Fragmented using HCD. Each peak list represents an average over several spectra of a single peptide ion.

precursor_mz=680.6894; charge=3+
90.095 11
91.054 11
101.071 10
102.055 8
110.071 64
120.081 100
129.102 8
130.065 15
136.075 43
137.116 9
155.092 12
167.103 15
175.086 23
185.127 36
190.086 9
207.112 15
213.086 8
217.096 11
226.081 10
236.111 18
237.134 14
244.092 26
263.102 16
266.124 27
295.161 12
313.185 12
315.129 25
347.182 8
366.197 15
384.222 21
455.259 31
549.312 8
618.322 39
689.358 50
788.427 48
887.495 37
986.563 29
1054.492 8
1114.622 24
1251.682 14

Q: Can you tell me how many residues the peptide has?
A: Residue count: 19.

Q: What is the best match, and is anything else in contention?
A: DFNEALVHQVVVAYAAGAR[Label:13C(6)15N(4)] (prob. 0.99)

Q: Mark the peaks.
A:
101.071 → Q immonium
102.055 → E immonium
110.071 → H immonium
120.081 → F immonium
136.075 → Y immonium
185.127 → y1
226.081 → internal NE-H2O
237.134 → internal VH
244.092 → internal NE
263.102 → b2
266.124 → internal HQ
313.185 → y3
315.129 → internal NEA
384.222 → y4
455.259 → y5
618.322 → y6
689.358 → y7
788.427 → y8
887.495 → y9
986.563 → y10
1054.492 → b9
1114.622 → y11
1251.682 → y12

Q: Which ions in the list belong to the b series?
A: b2 and b9.